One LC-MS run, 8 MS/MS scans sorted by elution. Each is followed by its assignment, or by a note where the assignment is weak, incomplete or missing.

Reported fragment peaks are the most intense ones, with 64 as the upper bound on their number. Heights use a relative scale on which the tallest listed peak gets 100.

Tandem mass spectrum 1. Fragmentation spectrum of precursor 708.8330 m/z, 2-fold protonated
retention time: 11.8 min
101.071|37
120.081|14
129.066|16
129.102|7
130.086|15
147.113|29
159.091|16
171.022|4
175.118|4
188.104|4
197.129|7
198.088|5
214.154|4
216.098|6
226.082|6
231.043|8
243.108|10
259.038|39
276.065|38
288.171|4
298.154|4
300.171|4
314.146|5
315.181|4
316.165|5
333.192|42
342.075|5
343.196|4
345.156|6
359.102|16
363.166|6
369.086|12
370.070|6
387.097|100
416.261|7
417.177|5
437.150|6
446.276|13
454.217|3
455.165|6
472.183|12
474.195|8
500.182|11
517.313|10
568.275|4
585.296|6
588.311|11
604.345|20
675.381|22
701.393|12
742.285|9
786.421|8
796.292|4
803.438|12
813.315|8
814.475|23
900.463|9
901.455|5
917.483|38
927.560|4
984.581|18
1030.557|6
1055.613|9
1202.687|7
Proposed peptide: C(pyrocam)DQINQASALWK (prob. 75%)
Fragment matches: 147.113 [y1], 333.192 [y2], 446.276 [y3], 517.313 [y4], 604.345 [y5], 675.381 [y6], 803.438 [y7], 917.483 [y8], 259.038 [b2], 387.097 [b3], 500.182 [b4], 742.285 [b6], 813.315 [b7], 129.102 [y1-18], 130.086 [y1-17], 315.181 [y2-18], 316.165 [y2-17], 786.421 [y7-17], 900.463 [y8-17], 369.086 [b3-18], 370.070 [b3-17], 796.292 [b7-17], 231.043 [a2], 359.102 [a3], 472.183 [a4], 243.108 [internal NQ], 300.171 [internal LW], 314.146 [internal NQA], 343.196 [internal ASAL], 101.071 [immonium Q], 159.091 [immonium W]

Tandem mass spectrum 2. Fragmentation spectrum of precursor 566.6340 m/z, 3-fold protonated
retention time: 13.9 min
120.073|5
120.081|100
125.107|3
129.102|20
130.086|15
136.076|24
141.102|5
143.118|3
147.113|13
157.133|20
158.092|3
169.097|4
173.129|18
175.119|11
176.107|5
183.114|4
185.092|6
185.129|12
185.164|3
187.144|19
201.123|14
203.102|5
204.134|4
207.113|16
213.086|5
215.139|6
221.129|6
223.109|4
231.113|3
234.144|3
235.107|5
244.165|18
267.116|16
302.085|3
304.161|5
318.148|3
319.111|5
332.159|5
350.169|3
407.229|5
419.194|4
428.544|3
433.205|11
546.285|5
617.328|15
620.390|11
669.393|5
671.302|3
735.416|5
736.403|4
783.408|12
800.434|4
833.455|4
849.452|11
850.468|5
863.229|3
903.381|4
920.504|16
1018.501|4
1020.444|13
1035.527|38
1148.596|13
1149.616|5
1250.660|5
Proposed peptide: no reliable match

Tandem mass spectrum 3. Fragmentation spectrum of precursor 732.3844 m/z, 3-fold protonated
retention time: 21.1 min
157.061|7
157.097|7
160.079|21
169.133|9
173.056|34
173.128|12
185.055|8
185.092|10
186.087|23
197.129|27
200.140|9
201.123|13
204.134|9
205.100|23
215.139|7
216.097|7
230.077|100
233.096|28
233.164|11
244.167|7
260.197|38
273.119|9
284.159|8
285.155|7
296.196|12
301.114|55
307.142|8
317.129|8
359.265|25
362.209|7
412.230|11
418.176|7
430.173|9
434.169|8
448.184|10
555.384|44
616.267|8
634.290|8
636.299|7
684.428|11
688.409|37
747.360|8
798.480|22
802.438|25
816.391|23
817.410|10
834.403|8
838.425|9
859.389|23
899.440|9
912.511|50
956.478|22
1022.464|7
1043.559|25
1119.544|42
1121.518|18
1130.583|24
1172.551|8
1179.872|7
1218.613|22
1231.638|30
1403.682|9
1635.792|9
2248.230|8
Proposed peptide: MTNSSLLSITSM(ox)NNEPVVIK via the M+1 peak (prob. 90%)
Fragment matches: 260.197 [y2], 359.265 [y3], 555.384 [y5], 684.428 [y6], 798.480 [y7], 912.511 [y8], 233.096 [b2], 434.169 [b4], 634.290 [b6], 747.360 [b7], 834.403 [b8], 616.267 [b6-18], 816.391 [b8-18], 205.100 [a2], 296.196 [internal PVV]

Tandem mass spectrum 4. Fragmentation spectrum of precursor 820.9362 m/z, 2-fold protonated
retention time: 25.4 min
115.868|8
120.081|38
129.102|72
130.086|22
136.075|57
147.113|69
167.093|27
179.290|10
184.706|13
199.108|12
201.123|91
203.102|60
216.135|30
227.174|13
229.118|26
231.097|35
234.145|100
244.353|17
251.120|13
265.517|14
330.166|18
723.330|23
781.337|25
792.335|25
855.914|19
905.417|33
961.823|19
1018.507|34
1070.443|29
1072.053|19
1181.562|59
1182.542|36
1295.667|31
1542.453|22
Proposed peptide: TEFGYH(cam)IIYLISK (prob. 65%)
Fragment matches: 147.113 [y1], 234.145 [y2], 231.097 [b2], 792.335 [b6], 905.417 [b7], 1018.507 [b8], 1181.562 [b9], 129.102 [y1-18], 130.086 [y1-17], 216.135 [y2-18], 203.102 [a2], 201.123 [internal IS], 227.174 [internal II], 120.081 [immonium F], 136.075 [immonium Y]

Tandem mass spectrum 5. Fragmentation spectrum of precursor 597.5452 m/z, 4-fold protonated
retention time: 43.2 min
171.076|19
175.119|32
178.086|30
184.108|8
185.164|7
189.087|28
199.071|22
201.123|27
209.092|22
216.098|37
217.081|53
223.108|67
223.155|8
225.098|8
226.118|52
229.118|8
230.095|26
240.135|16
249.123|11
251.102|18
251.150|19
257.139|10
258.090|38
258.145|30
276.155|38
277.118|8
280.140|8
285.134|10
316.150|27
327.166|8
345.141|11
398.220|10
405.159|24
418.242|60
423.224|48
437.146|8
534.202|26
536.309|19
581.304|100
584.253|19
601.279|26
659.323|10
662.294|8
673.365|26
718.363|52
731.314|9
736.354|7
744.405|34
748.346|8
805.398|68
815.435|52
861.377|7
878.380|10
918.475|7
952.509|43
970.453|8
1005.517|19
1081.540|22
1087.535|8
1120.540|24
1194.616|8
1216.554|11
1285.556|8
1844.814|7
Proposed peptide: TNKPC(cam)FESEVLEHAAHLFEK via the M+1 peak (prob. 99%)
Fragment matches: 276.155 [y2], 423.224 [y3], 536.309 [y4], 673.365 [y5], 744.405 [y6], 815.435 [y7], 952.509 [y8], 1081.540 [y9], 1194.616 [y10], 216.098 [b2], 601.279 [b5], 748.346 [b6], 1120.540 [b19(2+)], 258.145 [y2-18], 199.071 [b2-17], 327.166 [b3-17], 584.253 [b5-17], 731.314 [b6-17], 280.140 [internal HAA], 316.150 [internal SEV], 398.220 [internal HLF], 405.159 [internal PC(cam)F], 437.146 [internal C(cam)FE], 534.202 [internal PC(cam)FE]

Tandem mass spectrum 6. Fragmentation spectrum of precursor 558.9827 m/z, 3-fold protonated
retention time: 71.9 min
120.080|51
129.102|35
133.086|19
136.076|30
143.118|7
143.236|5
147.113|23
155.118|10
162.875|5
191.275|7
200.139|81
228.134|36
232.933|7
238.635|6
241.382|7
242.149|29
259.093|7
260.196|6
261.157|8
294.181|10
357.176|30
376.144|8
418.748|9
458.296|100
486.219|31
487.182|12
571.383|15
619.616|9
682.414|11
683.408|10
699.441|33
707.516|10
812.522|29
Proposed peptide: (cam)-GIEEYTILQIPTLK (prob. 75%)
Fragment matches: 147.113 [y1], 260.196 [y2], 458.296 [y4], 571.383 [y5], 699.441 [y6], 812.522 [y7], 228.134 [b2], 357.176 [b3], 486.219 [b4], 129.102 [y1-18], 682.414 [y6-17], 200.139 [a2], 242.149 [internal LQ], 259.093 [internal EE], 136.076 [immonium Y]

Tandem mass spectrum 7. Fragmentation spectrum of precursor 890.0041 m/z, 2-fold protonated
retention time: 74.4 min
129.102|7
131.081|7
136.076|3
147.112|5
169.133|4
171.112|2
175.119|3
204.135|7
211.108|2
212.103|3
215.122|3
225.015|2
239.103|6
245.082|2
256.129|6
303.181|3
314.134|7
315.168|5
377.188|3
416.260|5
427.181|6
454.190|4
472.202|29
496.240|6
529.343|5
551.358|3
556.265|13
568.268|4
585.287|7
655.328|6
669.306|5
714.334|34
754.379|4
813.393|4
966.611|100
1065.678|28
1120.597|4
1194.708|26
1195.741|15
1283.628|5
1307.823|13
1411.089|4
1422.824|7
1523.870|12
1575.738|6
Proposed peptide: (cam)-TPTDLEVPNLLLLQR (prob. 70%)
Fragment matches: 175.119 [y1], 303.181 [y2], 416.260 [y3], 529.343 [y4], 966.611 [y8], 1065.678 [y9], 1194.708 [y10], 1307.823 [y11], 1422.824 [y12], 1523.870 [y13], 256.129 [b2], 472.202 [b4], 585.287 [b5], 714.334 [b6], 813.393 [b7], 454.190 [b4-18], 131.081 [a1], 212.103 [internal PN], 314.134 [internal PTD], 551.358 [internal PNLLL], 655.328 [internal PTDLEV]

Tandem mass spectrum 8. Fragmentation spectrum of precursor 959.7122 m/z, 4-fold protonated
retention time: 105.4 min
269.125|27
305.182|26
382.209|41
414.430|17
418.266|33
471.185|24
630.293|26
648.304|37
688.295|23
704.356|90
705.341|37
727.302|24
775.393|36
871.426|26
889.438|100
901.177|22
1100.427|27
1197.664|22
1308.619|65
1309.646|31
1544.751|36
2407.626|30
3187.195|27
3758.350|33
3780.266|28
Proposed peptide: QASITMGPSGDSGAAGAFLDAALAQHVFNSANAGNDLSAK via the M+3 peak (prob. 60%)
Fragment matches: 305.182 [y3], 418.266 [y4], 704.356 [y7], 775.393 [y8], 889.438 [y9], 1308.619 [y13], 1544.751 [y15], 705.341 [y21(3+)], 871.426 [y9-18], 269.125 [b3-18], 382.209 [b4-18]

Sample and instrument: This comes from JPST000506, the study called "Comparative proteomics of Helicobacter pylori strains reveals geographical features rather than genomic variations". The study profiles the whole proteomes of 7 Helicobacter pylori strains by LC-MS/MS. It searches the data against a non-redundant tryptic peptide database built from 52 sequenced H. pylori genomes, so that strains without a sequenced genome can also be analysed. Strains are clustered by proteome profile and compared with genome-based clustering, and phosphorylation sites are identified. Sample conditions: organism: Helicobacter pylori. The digesting enzyme was trypsin.